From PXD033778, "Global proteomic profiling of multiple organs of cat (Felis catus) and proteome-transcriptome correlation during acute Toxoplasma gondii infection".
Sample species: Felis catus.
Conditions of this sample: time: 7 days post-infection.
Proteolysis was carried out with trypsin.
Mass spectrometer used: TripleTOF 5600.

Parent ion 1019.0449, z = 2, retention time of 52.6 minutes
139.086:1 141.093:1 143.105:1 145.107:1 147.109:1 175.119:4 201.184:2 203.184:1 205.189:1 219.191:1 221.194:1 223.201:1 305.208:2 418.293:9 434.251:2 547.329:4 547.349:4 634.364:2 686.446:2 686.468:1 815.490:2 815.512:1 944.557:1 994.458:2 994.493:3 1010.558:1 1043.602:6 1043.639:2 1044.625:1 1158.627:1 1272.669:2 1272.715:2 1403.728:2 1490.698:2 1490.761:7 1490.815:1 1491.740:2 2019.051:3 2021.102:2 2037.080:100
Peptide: [iTRAQ8plex]-LESMNDVEELTALLR (99%)
Elemental formula: C80[13C]7H149N22[15N]O30S; Monoisotopic mass: 2036.0767 Da; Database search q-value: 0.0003; Protein: Calponin-homology (CH) domain-containing protein (SMTN, A0ABI7ZSC8); Protein positions: 86-100; Taxon: Felis catus
What each peak is: prec (2037.080) | b1 (418.293) | y13 (1490.761) | y9 (1043.602) | b2 (547.349) | y1 (175.119) | b6 (994.493) | y12 (1403.728) | whole tag (305.208) | y6 (686.446) | b3 (634.364) | y11 (1272.669) | y7 (815.490) | y10 (1158.627) | y8 (944.557)